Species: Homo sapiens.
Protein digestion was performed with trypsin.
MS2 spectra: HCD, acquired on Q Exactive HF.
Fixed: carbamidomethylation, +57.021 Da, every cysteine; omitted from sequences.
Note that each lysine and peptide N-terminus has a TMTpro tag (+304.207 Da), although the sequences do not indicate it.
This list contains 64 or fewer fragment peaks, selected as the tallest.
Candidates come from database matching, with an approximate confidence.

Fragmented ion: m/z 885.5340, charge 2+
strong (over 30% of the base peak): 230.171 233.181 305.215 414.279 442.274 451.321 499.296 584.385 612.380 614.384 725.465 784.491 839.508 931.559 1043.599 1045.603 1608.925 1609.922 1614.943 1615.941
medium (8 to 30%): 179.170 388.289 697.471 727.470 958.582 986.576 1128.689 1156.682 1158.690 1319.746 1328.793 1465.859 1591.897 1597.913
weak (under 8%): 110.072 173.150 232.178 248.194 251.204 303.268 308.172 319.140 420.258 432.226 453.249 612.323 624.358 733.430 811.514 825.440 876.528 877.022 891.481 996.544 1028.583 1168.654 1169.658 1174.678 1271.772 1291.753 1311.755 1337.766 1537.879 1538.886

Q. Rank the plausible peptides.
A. HGLINFGIYK
Match confidence: very strong, 99%
Other possibilities: n/a

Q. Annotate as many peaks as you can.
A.
* 612.380 = b3
* 442.274 = b1
* 614.384 = y2
* 451.321 = y1
* 499.296 = b2
* 725.465 = b4
* 839.508 = b5
* 784.491 = y4
* 414.279 = a1
* 584.385 = a3
* 305.215 = cleaved tag
* 1045.603 = y6
* 931.559 = y5
* 1043.599 = b7
* 986.576 = b6
* 1328.793 = y9
* 1156.682 = b8
* 1158.690 = y7
* 697.471 = a4
* 1319.746 = b9
* 958.582 = a6
* 1128.689 = a8
* 727.470 = y3
* 1271.772 = y8
* 1291.753 = a9
* 877.022 = precursor-NH3++
* 319.140 = int. NFG
* 1311.755 = y9-NH3
* 110.072 = imm(H)
* 1028.583 = y6-NH3
* 432.226 = int. INFG
* 420.258 = b5++
* 876.528 = precursor-H2O++
* 811.514 = a5

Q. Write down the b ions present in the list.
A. b1, b2, b3, b4, b5, b6, b7, b8 and b9.

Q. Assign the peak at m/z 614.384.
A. The ion at m/z 614.384 is y2, corresponding to the last 2 residues (YK), charge 1+.

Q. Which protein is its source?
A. Lysine-specific histone demethylase 1A (KDM1A, O60341), residues 259 to 268.

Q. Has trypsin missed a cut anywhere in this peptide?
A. None were missed.